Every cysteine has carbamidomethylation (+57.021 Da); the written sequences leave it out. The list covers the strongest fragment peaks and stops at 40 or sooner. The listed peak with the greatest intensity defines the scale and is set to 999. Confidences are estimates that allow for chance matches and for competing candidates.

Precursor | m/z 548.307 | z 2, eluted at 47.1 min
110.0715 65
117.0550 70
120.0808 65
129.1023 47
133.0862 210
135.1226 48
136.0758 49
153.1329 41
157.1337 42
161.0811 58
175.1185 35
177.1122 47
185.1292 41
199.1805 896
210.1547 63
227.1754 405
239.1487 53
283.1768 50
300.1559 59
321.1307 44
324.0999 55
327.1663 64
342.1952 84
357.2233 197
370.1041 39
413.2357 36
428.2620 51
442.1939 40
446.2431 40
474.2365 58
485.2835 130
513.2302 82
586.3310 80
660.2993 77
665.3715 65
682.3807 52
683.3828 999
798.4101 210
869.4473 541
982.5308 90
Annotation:
| m/z | ion |
|---|---|
| 153.1329 | y1 |
| 210.1547 | y2 |
| 357.2233 | y3 |
| 428.2620 | y4 |
| 485.2835 | y5 |
| 586.3310 | y6 |
| 683.3828 | y7 |
| 342.1952 | y7²⁺ |
| 798.4101 | y8 |
| 869.4473 | y9 |
| 982.5308 | y10 |
| 227.1754 | b2 |
| 413.2357 | b4 |
| 135.1226 | y1-H2O |
| 665.3715 | y7-H2O |
| 199.1805 | a2 |
| 157.1337 | internal LA-CO |
| 185.1292 | internal LA |
| 300.1559 | internal LAD |
| 327.1663 | internal PTGA |
| 474.2365 | internal PTGAF |
| 120.0808 | imm F |
Assignment: LLADPTGAFGK(+6) [0.90]
Modified residues: a heavy SILAC label on K11; Formula: C44[13C]6H80N12O15; Share of listed intensity explained: 79%; Bonds covered: 10 of 10; Protein's organism: Mus musculus

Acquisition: The sample was prepared from Mus musculus. The protein sample was treated with trypsin for digestion. Data were collected with HCD fragmentation on Orbitrap Exploris 480.